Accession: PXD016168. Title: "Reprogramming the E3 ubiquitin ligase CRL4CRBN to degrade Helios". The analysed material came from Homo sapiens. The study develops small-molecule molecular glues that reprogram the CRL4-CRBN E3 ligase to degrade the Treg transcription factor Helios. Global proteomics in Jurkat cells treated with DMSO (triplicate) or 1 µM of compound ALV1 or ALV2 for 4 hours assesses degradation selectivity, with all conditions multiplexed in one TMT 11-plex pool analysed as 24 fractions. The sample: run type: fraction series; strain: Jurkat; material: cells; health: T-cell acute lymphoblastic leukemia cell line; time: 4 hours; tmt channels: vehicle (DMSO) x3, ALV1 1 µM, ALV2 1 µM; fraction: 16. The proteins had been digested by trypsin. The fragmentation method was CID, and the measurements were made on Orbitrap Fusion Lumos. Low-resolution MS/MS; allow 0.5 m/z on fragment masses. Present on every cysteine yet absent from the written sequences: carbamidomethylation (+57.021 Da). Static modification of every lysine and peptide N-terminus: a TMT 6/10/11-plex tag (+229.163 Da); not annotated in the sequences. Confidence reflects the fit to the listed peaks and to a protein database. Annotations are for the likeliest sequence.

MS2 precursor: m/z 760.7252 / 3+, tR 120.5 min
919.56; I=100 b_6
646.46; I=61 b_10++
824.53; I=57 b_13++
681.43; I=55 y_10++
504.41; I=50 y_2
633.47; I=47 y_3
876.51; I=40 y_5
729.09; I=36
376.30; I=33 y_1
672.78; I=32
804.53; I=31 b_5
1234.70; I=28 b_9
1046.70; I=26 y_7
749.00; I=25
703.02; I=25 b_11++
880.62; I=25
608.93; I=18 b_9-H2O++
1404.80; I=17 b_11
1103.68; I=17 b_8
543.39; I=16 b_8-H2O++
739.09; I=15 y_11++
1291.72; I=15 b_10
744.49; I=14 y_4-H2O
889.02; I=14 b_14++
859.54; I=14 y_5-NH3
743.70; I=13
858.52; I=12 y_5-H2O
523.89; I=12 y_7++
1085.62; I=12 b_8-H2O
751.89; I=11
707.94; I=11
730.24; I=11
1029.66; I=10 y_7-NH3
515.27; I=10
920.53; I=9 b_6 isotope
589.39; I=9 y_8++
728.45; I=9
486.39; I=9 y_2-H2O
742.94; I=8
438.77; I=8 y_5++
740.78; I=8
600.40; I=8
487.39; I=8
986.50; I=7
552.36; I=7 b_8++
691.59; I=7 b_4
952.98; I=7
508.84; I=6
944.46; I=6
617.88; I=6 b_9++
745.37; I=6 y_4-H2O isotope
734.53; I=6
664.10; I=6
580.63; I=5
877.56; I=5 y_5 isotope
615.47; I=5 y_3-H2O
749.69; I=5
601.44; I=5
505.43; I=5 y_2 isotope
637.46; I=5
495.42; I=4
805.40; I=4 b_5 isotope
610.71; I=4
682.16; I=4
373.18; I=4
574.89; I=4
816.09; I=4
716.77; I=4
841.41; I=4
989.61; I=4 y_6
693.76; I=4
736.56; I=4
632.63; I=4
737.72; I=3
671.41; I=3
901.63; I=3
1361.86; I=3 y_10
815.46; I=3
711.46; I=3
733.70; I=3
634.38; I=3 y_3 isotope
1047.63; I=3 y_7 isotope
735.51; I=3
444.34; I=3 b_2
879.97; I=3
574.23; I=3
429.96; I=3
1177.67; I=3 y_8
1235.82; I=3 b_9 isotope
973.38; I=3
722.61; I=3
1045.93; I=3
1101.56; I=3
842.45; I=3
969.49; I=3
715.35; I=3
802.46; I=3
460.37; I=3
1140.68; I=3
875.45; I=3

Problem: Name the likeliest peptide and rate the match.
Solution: LTSCIDPSMGLNEEQK
How sure: 99%

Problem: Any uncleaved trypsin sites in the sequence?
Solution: Zero.